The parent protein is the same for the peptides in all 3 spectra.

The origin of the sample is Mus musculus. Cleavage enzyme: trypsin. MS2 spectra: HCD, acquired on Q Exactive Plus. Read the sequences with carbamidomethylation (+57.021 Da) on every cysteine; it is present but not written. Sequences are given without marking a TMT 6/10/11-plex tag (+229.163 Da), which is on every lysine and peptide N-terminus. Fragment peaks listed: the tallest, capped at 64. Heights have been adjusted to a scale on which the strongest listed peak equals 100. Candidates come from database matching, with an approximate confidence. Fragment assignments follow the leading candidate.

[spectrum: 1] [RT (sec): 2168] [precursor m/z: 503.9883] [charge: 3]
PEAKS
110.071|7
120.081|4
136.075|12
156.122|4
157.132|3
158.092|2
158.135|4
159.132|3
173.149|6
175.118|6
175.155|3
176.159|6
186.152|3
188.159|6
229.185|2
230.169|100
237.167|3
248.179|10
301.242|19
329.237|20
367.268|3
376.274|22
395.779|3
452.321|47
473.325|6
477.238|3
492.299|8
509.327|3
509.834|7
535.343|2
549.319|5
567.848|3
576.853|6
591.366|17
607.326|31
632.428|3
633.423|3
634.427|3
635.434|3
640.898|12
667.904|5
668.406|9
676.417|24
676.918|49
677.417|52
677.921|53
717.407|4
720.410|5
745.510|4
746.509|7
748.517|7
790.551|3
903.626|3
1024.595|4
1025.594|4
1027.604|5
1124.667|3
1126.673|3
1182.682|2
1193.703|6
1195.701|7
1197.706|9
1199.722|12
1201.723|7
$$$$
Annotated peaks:
y1 +K	376.274
y2 2+ +K	367.268
y3 +G	790.551
y3 2+	395.779
y4 +L	903.626
y4 2+	452.321
y5 2+ +D	509.834
y6 2+ +Y	591.366
b1 +V	329.237
b2 +Y	492.299
b3 +D	607.326
b4 +L	720.410
b6 2+ +GK	567.848
a1	301.242
immonium Y	136.075
whole tag	230.169
Candidate: VYDLGKK - near certain

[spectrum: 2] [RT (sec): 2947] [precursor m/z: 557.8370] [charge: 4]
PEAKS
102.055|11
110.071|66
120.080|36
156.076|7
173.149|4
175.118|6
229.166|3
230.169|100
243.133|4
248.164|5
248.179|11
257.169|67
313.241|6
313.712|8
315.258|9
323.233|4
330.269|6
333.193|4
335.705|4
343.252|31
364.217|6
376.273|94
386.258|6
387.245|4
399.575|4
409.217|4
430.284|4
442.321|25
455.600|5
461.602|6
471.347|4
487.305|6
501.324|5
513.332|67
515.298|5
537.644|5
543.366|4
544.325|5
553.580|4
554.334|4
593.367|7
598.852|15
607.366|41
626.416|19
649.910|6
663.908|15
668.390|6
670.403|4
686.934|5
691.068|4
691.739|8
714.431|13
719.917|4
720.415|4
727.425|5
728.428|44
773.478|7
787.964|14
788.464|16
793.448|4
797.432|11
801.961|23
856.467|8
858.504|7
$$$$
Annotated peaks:
y1 +K	376.273
y2 +H	513.332
y2 2+	257.169
y3 +L	626.416
y3 2+	313.712
y4 +F	773.478
y4 2+	387.245
y7 2+ +KLE	686.934
b1 +L	343.252
b2 +V	442.321
b4 +NN	670.403
b5 +G	727.425
b6 +E	856.467
b7 2+ +K	607.366
b8 2+ +L	663.908
b9 2+ +E	728.428
b10 2+ +F	801.961
b11 2+ +L	858.504
b7-NH3 2+	598.852
b9-NH3 2+	719.917
b10-NH3 2+	793.448
a1	315.258
precursor-NH3 4+	553.580
int(LE)	243.133
int(KL)	471.347
int(EK)	487.305
int(GEK)	544.325
immonium E	102.055
immonium H	110.071
immonium F	120.080
whole tag	230.169
b9-NH3 2+ M+1	720.415
Candidate: LVNNGEKLEFLHK - near certain

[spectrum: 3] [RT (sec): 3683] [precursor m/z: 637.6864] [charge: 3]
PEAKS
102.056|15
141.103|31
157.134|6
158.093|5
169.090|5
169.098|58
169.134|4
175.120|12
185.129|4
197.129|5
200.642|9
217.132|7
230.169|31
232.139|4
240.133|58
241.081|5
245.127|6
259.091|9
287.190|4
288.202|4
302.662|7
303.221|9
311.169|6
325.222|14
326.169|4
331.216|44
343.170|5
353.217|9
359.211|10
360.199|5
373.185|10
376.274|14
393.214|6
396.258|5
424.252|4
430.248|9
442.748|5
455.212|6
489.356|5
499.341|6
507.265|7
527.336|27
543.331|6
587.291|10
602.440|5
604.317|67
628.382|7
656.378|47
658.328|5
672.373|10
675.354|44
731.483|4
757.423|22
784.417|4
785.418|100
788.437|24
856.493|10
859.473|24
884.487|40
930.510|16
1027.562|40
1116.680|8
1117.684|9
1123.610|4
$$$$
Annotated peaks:
y1 +R	175.120
y2 +G	232.139
y3 +Q	360.199
y4 +F	507.265
y5 +P	604.317
y5 2+	302.662
y6 +A	675.354
y7 +I	788.437
y8 +A	859.473
y9 +A	930.510
y10 +P	1027.562
b1 +T	331.216
b3 +PV	527.336
b4 +E	656.378
b5 +E	785.418
b6 +V	884.487
b9 +PAA	1123.610
y1-NH3	158.093
y3-NH3	343.170
y5-NH3	587.291
y6-NH3	658.328
a1	303.221
a3	499.341
a4	628.382
a5	757.423
a6	856.493
int(PA-CO)	141.103
int(AI-CO)	157.134
int(PA)	169.098
int(PV-CO)	169.134
int(AI)	185.129
int(PV)	197.129
int(PF-CO)	217.132
int(PAA)	240.133
int(EE-H2O)	241.081
int(PF)	245.127
int(EE)	259.091
int(PVE)	326.169
int(PAAI)	353.217
int(PFQ)	373.185
int(PAAIA)	424.252
int(PVEE)	455.212
immonium E	102.056
whole tag	230.169
Candidate: TPVEEVPAAIAPFQGR - near certain

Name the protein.
Splicing factor 3B subunit 3 (Sf3b3, Q921M3).

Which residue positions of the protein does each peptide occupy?
LVNNGEKLEFLHK (930-942), TPVEEVPAAIAPFQGR (943-958), VYDLGKK (969-975).

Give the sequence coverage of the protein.
covered=36; length=1217 residues; coverage=3%